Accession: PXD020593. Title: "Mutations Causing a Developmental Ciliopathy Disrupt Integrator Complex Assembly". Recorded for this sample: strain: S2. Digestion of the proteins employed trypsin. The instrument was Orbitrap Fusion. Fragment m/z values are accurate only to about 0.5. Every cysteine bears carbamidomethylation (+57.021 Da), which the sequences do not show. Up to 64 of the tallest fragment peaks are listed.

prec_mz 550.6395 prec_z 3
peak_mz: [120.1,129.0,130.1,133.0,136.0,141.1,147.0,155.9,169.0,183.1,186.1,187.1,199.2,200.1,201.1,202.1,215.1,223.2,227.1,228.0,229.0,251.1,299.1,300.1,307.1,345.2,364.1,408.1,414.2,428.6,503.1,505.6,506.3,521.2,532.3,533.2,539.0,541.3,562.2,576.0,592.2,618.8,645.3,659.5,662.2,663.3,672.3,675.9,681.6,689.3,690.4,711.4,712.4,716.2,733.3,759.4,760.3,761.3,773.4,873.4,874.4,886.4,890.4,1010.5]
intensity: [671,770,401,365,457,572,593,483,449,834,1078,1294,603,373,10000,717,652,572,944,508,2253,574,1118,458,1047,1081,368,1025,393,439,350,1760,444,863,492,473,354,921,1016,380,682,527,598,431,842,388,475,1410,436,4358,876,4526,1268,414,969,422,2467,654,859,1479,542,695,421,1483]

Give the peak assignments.
mz,ion
147.0,y1 +K
307.1,y2 +C
408.1,y3 +T
521.2,y4 +L
592.2,y5 +A
689.3,y6 +P
345.2,y6²⁺
760.3,y7 +A
873.4,y8 +L
1010.5,y9 +H
505.6,y9²⁺
562.2,y10²⁺ +L
618.8,y11²⁺ +L
675.9,y12²⁺ +N
711.4,y13²⁺ +A
229.0,b2 +DL
414.2,b4 +AN
890.4,b8
129.0,y1-H2O
503.1,y4-H2O
201.1,a2
690.4,y6 13C
761.3,y7 13C
874.4,y8 13C

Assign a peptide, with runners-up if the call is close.
DLANLLHLAPALTCK
Chance of being right: 0.99